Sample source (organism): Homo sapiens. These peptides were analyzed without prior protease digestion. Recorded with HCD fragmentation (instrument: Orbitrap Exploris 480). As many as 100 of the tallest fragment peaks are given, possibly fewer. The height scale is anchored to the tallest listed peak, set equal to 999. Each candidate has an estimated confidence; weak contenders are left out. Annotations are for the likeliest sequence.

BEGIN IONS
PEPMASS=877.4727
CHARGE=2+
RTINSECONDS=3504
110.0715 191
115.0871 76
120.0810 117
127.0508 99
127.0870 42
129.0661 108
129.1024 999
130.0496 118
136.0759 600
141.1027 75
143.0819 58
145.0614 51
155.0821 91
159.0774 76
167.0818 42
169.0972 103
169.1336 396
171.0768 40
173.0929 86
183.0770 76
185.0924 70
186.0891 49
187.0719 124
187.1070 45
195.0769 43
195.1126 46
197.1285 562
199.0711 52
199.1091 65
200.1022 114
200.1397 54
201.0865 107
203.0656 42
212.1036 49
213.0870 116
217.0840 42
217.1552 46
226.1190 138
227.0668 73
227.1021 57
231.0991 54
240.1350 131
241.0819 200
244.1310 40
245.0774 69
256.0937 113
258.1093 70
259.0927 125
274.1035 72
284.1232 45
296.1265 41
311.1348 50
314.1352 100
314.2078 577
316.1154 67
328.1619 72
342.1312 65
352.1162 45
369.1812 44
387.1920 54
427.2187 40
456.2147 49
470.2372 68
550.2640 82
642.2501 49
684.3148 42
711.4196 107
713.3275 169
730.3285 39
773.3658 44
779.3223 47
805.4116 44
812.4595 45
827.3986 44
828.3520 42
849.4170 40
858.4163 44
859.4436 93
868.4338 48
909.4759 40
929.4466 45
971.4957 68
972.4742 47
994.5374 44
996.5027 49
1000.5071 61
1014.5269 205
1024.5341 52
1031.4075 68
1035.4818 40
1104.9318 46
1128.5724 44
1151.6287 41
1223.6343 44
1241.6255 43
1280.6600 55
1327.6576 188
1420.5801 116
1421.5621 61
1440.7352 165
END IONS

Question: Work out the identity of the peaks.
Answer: 217.1552 y2 +VV, 314.2078 y3 +P, 200.1022 b2 +AQ, 328.1619 b3 +Q, 470.2372 b5 +AA, 711.4196 b7 +KL, 812.4595 b8 +T, 1014.5269 b10 +SD, 1327.6576 b13 +PTD, 1440.7352 b14 +I, 183.0770 b2-NH3, 311.1348 b3-NH3, 996.5027 b10-H2O

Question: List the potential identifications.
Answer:
#1 AQQAAKLTSDPTDIPVV [near certain, 99%]